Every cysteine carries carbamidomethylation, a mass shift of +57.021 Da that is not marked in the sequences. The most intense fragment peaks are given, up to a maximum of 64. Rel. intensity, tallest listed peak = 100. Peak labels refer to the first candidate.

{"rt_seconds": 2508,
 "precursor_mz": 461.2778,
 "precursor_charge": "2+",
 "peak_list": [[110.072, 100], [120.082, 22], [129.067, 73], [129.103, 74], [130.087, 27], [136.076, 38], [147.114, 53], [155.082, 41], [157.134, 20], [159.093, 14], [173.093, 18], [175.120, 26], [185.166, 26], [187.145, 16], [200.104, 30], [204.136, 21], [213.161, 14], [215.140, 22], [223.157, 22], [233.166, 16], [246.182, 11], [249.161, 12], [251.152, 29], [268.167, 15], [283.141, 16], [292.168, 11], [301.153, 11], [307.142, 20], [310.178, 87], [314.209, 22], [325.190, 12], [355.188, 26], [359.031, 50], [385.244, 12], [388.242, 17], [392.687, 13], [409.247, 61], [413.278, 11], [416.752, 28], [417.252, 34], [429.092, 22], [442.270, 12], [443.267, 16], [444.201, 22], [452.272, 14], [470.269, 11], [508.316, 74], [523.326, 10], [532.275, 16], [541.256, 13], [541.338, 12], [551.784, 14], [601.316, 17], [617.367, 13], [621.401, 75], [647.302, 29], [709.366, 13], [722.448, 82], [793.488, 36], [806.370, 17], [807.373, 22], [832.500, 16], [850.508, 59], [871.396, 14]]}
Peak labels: 147.11 (y1+), 310.18 (y2+), 409.25 (y3+), 508.32 (y4+), 621.40 (y5+), 722.45 (y6+), 793.49 (y7+), 850.51 (y8+), 129.07 (b2+), 200.10 (b3+), 301.15 (b4+), 129.10 (y1-H2O+), 130.09 (y1-NH3+), 292.17 (y2-H2O+), 388.24 (y7-H2O++), 832.50 (y8-H2O+), 416.75 (y8-H2O++), 283.14 (b4-H2O+), 452.27 (prec-H2O++), 155.08 (AT-H2O internal), 173.09 (AT internal), 185.17 (LV-CO internal), 187.15 (TL-CO internal), 213.16 (LV internal), 215.14 (TL internal), 314.21 (TLV internal), 385.24 (ATLV internal), 413.28 (TLVV internal), 136.08 (imm(Y))
Assignment: AGATLVVYK
Estimated probability: 0.99
Modifications: none
Chemical formula: C43H72N10O12
Monoisotopic mass: 920.5331 Da
Intensity explained: 59%
Bond coverage: 8 of 8
Protein match: F-box only protein 42 (FBXO42, Q6P3S6)
Location: 175-183
Species: Homo sapiens
Neutral mass: 920.541 Da
Residues the ladder does not order: none

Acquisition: Species of origin: Homo sapiens. The sample was digested using trypsin. Fragmentation | HCD.